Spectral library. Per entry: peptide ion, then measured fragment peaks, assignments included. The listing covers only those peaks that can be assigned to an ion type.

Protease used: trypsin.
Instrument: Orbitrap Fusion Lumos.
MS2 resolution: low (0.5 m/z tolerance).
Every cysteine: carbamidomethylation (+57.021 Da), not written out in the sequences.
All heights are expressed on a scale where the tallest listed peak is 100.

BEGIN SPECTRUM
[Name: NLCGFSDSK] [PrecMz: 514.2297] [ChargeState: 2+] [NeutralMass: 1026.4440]
M/Z  Intensity (%)  annotation
120.10  6.6  imm(F)
129.17  9.7  y1-H2O+
147.14  7.3  y1+
200.18  100.0  a2+
216.16  6.0  y2-H2O+
228.15  16.8  b2+
234.17  31.5  y2+
349.16  7.1  y3+
388.18  7.8  b3+
401.00  13.1  y7++
418.21  5.8  y4-H2O+
436.21  23.8  y4+
583.28  11.3  y5+
622.25  2.7  y6-H2O+
640.32  44.7  y6+
782.26  8.6  y7-H2O+
783.27  9.7  y7-NH3+
800.33  76.7  y7+
801.32  2.8  y7+ isotope
913.43  3.1  y8+
END SPECTRUM
How sure: 0.99

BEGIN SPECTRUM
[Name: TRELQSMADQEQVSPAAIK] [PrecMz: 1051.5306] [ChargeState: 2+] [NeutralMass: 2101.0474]
M/Z  Intensity (%)  annotation
129.05  21.9  y1-H2O+
130.07  25.5  y1-NH3+
147.10  49.8  y1+
240.10  88.0  b2-H2O+
258.14  20.4  b2+
260.17  42.1  y2+
331.27  32.1  y3+
369.25  15.2  b3-H2O+
481.37  14.5  y5-H2O+
499.30  100.0  y5+
516.87  17.4  b9++
586.21  60.7  y6+
628.44  24.0  b5+
709.26  14.4  b12++
715.29  27.2  b6+
716.35  13.1  b6+ isotope
796.34  12.3  y8-NH3+
846.36  45.8  b7+
847.37  32.2  b7+ isotope
889.35  12.8  a8+
END SPECTRUM
How sure: 0.99

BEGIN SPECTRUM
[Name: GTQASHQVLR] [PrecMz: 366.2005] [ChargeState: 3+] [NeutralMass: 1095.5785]
M/Z  Intensity (%)  annotation
110.14  100.0  imm(H)
131.11  69.7  a2+
141.06  29.7  b2-H2O+
158.11  22.9  y1-NH3+
159.13  27.4  b2+
175.18  68.0  y1+
288.14  31.6  y2+
326.95  72.2  y5++
370.40  42.5  y6++
387.28  53.4  y3+
406.04  22.8  y7++
498.36  23.4  y4-NH3+
515.35  78.5  y4+
635.33  6.5  y5-NH3+
652.35  16.7  y5+
739.39  16.5  y6+
END SPECTRUM
How sure: 0.99